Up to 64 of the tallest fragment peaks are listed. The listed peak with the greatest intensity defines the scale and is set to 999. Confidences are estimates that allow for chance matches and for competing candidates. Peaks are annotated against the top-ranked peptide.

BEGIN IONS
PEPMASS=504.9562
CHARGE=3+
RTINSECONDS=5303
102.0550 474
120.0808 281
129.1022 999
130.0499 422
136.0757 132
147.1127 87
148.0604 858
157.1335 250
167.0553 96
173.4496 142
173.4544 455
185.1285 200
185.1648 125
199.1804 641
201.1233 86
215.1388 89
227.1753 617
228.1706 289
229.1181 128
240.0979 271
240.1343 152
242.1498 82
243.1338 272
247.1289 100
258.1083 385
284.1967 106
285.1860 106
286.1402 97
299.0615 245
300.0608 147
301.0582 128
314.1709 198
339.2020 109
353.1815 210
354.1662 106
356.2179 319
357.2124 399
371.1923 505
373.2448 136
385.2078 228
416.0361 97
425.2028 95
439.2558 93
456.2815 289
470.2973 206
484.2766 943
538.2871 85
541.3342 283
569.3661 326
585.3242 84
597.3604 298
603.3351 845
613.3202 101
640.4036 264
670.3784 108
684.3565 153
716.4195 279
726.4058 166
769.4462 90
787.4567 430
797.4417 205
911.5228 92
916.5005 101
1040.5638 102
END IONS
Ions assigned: y1 148.0604 | y2 247.1289 | y5 603.3351 | y6 716.4195 | y7 787.4567 | y8 916.5005 | b2 227.1753 | b3 356.2179 | b4 484.2766 | b5 597.3604 | b6 726.4058 | b7 797.4417 | y1-18 130.0499 | y2-18 229.1181 | y5-18 585.3242 | y7-18 769.4462 | a2 199.1804 | a4 456.2815 | a5 569.3661 | internal-ALV 284.1967 | internal-IEA 314.1709 | internal-VKE-18 339.2020 | internal-LEQ-18 353.1815 | internal-VKE 357.2124 | internal-LEQ 371.1923 | internal-LVKE 470.2973 | imm(E) 102.0550
Shortlist:
#1 ILEQIEALVKEVE (high)
Mods: none; Formula: C68H117N15O23; Monoisotopic mass: 1511.8447 Da; Cleavages seen: 9 of 12; Protein: Dynamin-like domain-containing protein (SMUL_0554, A0AA86AJT5); Position in protein: 662-674; Observed mass: 1511.847 Da; Order not fixed by the main ion series: V9-E11

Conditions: The study covers Sulfurospirillum multivorans and Sulfurospirillum cavolei NBRC 109482. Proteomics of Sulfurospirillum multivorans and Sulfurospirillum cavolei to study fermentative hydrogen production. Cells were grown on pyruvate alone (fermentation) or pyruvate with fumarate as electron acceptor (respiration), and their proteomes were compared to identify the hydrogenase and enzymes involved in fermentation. Digestion was done with trypsin. Peptides were fragmented with HCD and the spectra were recorded on Orbitrap Fusion.